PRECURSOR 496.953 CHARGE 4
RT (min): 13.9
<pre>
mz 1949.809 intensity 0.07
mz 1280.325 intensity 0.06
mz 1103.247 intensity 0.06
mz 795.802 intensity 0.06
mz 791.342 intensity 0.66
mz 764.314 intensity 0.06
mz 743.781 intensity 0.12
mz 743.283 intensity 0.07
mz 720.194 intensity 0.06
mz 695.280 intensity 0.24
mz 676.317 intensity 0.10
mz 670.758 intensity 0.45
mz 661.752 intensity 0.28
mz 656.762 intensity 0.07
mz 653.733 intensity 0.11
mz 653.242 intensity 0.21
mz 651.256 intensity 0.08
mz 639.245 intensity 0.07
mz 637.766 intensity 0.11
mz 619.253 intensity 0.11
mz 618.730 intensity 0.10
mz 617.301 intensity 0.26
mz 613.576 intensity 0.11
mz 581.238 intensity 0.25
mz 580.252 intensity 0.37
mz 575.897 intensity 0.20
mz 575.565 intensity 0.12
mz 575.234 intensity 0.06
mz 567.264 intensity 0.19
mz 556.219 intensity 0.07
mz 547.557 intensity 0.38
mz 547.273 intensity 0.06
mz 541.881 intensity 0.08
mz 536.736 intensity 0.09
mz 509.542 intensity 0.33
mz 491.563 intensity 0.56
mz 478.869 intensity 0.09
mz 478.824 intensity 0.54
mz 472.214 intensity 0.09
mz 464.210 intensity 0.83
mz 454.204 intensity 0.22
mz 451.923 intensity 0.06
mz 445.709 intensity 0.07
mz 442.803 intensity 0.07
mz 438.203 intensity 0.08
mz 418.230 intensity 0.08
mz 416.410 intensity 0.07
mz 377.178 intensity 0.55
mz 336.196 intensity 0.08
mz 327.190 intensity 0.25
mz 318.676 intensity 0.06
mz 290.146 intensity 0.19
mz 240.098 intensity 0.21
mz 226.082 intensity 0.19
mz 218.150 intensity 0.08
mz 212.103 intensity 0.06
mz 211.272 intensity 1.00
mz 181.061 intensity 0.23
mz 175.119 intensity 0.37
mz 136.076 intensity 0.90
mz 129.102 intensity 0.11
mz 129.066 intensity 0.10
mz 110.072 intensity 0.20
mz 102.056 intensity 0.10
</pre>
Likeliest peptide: ENTNHDDSSRDSYSSDR - firm, 99%
Mods: none; Calculated monoisotopic mass: 1983.7791 Da; Neutral mass: 1983.783 Da; Stretches of unproven order: S9-Y13
Marked peaks: {"a1": 102.056, "imm(H)": 110.072, "imm(Y)": 136.076, "y1": 175.119, "b2-H2O": 226.082, "y2": 290.146, "y3": 377.178, "y4": 464.210, "y13+++": 509.542, "y9++": 536.736, "y14+++": 547.557, "y10++": 580.252, "y15+++": 581.238, "y16+++": 619.253, "y11++": 637.766, "b12-H2O++": 670.758, "y12++": 695.280, "b14-H2O++": 795.802}

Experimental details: Species of origin: Homo sapiens. Recorded for this sample: strain: U2OS; material: cells; method: Q Exactive HF; fraction: F0. Digestion enzyme: trypsin. Fragmented by HCD.